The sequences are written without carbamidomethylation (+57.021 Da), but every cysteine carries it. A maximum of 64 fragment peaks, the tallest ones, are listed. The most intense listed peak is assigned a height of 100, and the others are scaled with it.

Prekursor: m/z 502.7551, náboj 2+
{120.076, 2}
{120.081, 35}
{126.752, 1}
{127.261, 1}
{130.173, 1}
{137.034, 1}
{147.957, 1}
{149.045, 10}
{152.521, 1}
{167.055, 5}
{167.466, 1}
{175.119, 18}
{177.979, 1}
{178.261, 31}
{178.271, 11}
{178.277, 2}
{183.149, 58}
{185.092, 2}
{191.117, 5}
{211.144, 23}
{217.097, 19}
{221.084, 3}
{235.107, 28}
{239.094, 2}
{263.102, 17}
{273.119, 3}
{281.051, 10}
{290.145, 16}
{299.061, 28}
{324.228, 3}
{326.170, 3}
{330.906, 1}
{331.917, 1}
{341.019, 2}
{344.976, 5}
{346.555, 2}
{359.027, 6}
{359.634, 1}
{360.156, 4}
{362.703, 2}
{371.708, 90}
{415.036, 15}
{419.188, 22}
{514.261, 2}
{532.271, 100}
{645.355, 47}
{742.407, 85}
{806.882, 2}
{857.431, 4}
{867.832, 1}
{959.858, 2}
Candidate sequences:
* FDPIIEDR: firm
PTMs: none
Calculated mass: 1003.4975 Da
Mass error: -1.8 ppm
Matched intensity: 76%
Backbone bonds with an ion: 7 of 7
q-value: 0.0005
Specificity: one end was not made by the enzyme
Matched peaks: 532.271 y4, 371.708 y6^2+, 742.407 y6, 183.149 internal PI-CO, 645.355 y5, 120.081 imm. F, 235.107 a2, 211.144 internal PI, 419.188 y3, 175.119 y1, 263.102 b2, 290.145 y2, 857.431 y7, 360.156 b3, 324.228 internal PII, 273.119 y2-NH3, 326.170 internal DPI, 514.261 y4-H2O, 362.703 y6-H2O^2+

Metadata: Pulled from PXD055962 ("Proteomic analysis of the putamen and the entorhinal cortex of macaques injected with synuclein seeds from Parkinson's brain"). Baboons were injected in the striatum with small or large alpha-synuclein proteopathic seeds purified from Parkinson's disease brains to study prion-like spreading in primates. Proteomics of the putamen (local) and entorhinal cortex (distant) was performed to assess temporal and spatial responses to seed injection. Conditions of this sample: organism: Papio (baboon). Peptides were produced with trypsin as the protease. Spectra from Orbitrap Fusion Lumos, fragmentation method HCD.